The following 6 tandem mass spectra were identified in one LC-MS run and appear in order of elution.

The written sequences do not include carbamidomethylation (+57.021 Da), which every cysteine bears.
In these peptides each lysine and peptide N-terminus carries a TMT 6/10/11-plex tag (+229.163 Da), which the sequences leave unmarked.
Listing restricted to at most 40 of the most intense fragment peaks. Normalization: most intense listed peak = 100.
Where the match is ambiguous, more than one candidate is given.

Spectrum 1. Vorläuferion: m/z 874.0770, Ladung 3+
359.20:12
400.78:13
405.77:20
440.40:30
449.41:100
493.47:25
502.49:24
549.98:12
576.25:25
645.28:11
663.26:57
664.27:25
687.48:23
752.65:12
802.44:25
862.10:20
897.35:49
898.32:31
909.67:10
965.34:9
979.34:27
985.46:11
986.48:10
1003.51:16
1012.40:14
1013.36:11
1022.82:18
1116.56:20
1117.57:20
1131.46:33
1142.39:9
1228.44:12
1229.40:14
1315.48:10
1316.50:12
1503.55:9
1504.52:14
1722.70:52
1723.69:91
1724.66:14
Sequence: SSLGLDNSLSTSSEDPHSGCPSR isolated at M+1
Chance of being right: 99%
What each peak is:
- 449.41: y(8)++
- 663.26: y(6)
- 1722.70: b(15)
- 897.35: y(8)
- 1131.46: b(20)++
- 898.32: y(8) isotope
- 979.34: b(17)++
- 802.44: b(6)
- 664.27: y(6) isotope
- 576.25: y(5)
- 687.48: b(5) or b(12)-H2O++
- 862.10: b(15)++
- 1116.56: b(9)
- 1003.51: b(8)
- 1012.40: y(9)
- 400.78: y(7)++
- 359.20: y(3)
- 752.65: y(14)++
- 1228.44: y(11)
- 985.46: b(8)-H2O
- 645.28: y(6)-H2O or y(18)+++
- 1013.36: y(9) isotope
- 909.67: y(17)++
- 1315.48: y(12)
- 1503.55: y(14)

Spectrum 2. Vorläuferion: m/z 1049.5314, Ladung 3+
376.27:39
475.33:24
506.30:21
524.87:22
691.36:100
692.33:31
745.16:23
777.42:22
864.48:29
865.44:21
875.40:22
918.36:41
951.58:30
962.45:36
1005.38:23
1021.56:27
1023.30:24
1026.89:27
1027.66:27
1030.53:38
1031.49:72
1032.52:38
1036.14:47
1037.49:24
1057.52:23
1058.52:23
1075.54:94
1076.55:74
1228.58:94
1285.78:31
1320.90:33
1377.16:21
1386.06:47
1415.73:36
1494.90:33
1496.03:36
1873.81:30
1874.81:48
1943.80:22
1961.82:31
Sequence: FEGQPSSLPLENETDSHPSSSNTVK isolated at M+1
Chance of being right: 99%
What each peak is:
- 691.36: b(4)
- 1075.54: b(8)
- 1228.58: b(21)++ or y(21)++
- 1076.55: b(8) isotope
- 1386.06: b(24)++
- 1036.14: y(17)++
- 376.27: y(1)
- 1030.53: y(8)-H2O
- 962.45: b(7)
- 1320.90: y(23)++
- 1285.78: b(22)++ or b(10)
- 692.33: b(4) isotope
- 951.58: y(7)
- 1873.81: b(15)
- 864.48: y(6)
- 475.33: y(2)
- 1057.52: b(8)-H2O
- 745.16: y(12)++
- 777.42: y(5)
- 875.40: b(6)
- 524.87: y(8)++
- 1943.80: b(16)-NH3
- 506.30: b(2)
- 865.44: y(6) isotope

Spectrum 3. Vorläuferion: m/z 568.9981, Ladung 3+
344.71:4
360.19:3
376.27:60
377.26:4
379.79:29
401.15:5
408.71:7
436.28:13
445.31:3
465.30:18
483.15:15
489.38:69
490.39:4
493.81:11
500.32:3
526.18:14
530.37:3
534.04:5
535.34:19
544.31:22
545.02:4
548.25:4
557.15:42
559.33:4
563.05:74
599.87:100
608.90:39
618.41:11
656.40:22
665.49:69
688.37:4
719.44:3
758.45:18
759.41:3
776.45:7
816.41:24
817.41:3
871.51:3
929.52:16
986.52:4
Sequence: SIEEQLGTEIK
Chance of being right: 99%
What each peak is:
- 599.87: b(9)-H2O++
- 563.05: prec-H2O+++
- 489.38: y(2)
- 665.49: b(10)++
- 376.27: y(1)
- 608.90: b(9)++
- 379.79: y(5)-H2O++
- 816.41: b(5)
- 656.40: b(10)-H2O++
- 544.31: b(8)++
- 535.34: b(8)-H2O++
- 758.45: y(5)-H2O
- 465.30: b(6)++
- 929.52: b(6)
- 436.28: y(6)-H2O++
- 618.41: y(3)
- 493.81: b(7)++
- 408.71: b(5)++
- 776.45: y(5)
- 559.33: b(3)
- 377.26: y(1) isotope
- 490.39: y(2) isotope
- 688.37: b(4)
- 986.52: b(7)
- 871.51: y(6)-H2O
- 719.44: y(4)
- 445.31: y(6)++
- 817.41: b(5) isotope
- 360.19: y(4)++
- 500.32: y(7)-H2O++

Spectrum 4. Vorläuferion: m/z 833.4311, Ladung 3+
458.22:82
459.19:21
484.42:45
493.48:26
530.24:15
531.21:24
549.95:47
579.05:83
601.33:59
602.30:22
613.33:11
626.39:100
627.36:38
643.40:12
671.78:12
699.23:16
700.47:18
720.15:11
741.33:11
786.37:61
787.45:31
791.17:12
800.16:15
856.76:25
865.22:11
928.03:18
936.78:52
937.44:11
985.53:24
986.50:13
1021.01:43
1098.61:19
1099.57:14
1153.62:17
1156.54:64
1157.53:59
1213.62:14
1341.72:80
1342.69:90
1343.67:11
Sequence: AAASAPSSLLDQPCLCPAPSVR isolated at M+1
Chance of being right: 85%
Other contenders: something else 15%
What each peak is:
- 626.39: y(6)
- 579.05: y(10)++
- 458.22: y(4)
- 1341.72: b(12)
- 1156.54: y(10)
- 786.37: y(7)
- 1157.53: y(10) isotope
- 601.33: b(5)
- 936.78: b(16)++
- 549.95: b(10)++
- 1021.01: b(18)++
- 627.36: y(6) isotope
- 787.45: y(7) isotope
- 493.48: b(9)++
- 856.76: b(15)++ or y(15)++
- 985.53: b(9)
- 602.30: b(5) isotope
- 459.19: y(4) isotope
- 1098.61: b(10)
- 700.47: y(12)++
- 800.16: b(14)++
- 530.24: b(4) or y(9)++
- 1099.57: b(10) isotope
- 1213.62: b(11)
- 986.50: b(9) isotope
- 671.78: b(12)++
- 791.17: b(14)-H2O++
- 720.15: b(13)++

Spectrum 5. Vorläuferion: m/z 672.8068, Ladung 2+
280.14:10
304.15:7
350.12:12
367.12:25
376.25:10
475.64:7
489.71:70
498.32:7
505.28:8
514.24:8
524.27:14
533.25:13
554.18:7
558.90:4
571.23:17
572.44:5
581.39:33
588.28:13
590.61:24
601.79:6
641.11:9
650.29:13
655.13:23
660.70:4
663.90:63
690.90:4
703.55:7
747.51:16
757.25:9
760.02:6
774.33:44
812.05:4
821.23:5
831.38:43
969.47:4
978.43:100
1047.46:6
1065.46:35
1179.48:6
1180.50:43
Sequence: ENDWGFSNF
Chance of being right: 99%
What each peak is:
- 978.43: b(6)
- 663.90: prec-H2O++
- 774.33: b(4)
- 831.38: b(5)
- 1065.46: b(7)
- 367.12: y(3)
- 571.23: y(5) or b(3)-NH3
- 588.28: b(3)
- 350.12: y(3)-NH3
- 280.14: y(2)
- 757.25: y(6)
- 514.24: y(4)
- 554.18: y(5)-NH3
- 1179.48: b(8)
- 1047.46: b(7)-H2O
- 969.47: y(8)-NH3

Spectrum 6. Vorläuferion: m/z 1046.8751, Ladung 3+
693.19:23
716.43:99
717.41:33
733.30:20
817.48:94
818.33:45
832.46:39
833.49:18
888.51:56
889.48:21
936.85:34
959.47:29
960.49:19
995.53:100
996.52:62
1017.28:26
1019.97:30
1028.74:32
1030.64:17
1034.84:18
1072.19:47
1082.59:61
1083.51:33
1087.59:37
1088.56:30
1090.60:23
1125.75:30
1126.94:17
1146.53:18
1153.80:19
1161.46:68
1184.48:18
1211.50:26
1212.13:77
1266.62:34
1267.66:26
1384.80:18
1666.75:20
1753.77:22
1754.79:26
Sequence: QEVFVYSPSPSSESPSLGAAATPIIMSR isolated at M+1
Chance of being right: 90%
What each peak is:
- 995.53: b(6)
- 716.43: y(6)
- 817.48: y(7)
- 1161.46: b(21)++
- 996.52: b(6) isotope
- 1082.59: b(7)
- 888.51: y(8)
- 1072.19: y(22)++
- 818.33: y(7) isotope
- 832.46: b(5)
- 1087.59: y(11)
- 936.85: y(19)++
- 1266.62: b(9)
- 1083.51: b(7) isotope
- 717.41: y(6) isotope
- 1028.74: y(21)++
- 1125.75: b(20)++
- 1088.56: y(11) isotope
- 959.47: y(9)
- 1211.50: b(22)++
- 1017.28: b(17)-H2O++
- 1267.66: b(9) isotope
- 1754.79: b(14) isotope
- 693.19: y(14)++
- 1753.77: b(14)
- 889.48: y(8) isotope
- 733.30: b(4)
- 1666.75: b(13)
- 960.49: y(9) isotope
- 1153.80: y(23)++
- 833.49: b(5) isotope
- 1384.80: y(14)
- 1030.64: y(10)

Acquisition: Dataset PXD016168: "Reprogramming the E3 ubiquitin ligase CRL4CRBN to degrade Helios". Organism(s): Homo sapiens. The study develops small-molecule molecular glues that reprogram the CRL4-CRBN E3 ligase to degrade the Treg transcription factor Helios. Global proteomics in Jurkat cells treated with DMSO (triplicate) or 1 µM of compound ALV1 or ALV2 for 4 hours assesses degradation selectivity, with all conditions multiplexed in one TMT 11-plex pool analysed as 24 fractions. Enzyme used for proteolysis: trypsin. The fragmentation method was CID, and the measurements were made on Orbitrap Fusion Lumos. Low-resolution MS/MS; allow 0.5 m/z on fragment masses.